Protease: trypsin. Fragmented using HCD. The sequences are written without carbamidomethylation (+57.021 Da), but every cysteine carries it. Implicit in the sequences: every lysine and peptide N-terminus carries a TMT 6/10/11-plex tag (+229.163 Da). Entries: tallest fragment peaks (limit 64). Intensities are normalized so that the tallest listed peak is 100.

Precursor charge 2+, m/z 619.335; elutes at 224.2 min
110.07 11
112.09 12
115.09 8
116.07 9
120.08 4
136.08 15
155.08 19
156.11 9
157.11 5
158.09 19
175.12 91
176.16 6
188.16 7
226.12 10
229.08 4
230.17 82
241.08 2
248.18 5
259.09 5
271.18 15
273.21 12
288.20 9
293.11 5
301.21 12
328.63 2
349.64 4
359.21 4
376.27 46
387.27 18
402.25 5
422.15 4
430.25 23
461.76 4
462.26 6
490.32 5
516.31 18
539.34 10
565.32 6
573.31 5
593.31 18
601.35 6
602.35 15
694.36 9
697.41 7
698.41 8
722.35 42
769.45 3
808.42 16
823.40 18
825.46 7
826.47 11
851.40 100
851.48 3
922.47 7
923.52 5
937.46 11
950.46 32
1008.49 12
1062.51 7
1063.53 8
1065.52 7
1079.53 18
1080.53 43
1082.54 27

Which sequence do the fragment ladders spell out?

For the precursor at m/z 619.335 in charge state 2+, the neutral mass is 1236.655 Da.

We read the y series from the C-terminus, starting from water plus a proton (19.018):
y1 175.12: +156.10 = R
y2 288.20: +113.08 = L/I
y3 387.27: +99.07 = V
y4 516.31: +129.04 = E
y6 808.42: +292.11 = a mass that would fit E + Y
y7 937.46: +129.04 = E
MH+ minus the last y ion: 300.20 = A with the terminal +229.16

Take a proton (1.007) as the start and read the b series from the N-terminus:
b1 301.21: +300.20 = A with the terminal +229.16
b2 430.25: +129.04 = E
b3 593.31: +163.06 = Y
b4 722.35: +129.04 = E
b5 851.40: +129.05 = E
b6 950.46: +99.06 = V
Beyond the last b ion, up to the whole peptide (MH+, less water): 269.19 = a mass that would fit L/I + R

With a calculated mass of 1236.655 Da, AEYEEVLR is the matched peptide. These steps cannot tell L from I.

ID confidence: very high
Peak labels:
- y_1, 175.12
- y_2, 288.20
- y_3, 387.27
- y_4, 516.31
- y_6, 808.42
- y_7, 937.46
- b_1, 301.21
- b_2, 430.25
- b_3, 593.31
- b_4, 722.35
- b_5, 851.40
- b_6, 950.46
- y_1-H2O, 157.11
- y_1-NH3, 158.09
- y_2-NH3, 271.18
- a_1, 273.21
- a_2, 402.25
- a_3, 565.32
- a_4, 694.36
- a_5, 823.40
- a_6, 922.47
- internal EE-H2O, 241.08
- internal EE, 259.09
- internal EY, 293.11
- internal EYE, 422.15
- imm. R-NH3, 112.09
- imm. Y, 136.08
- cleaved tag, 230.17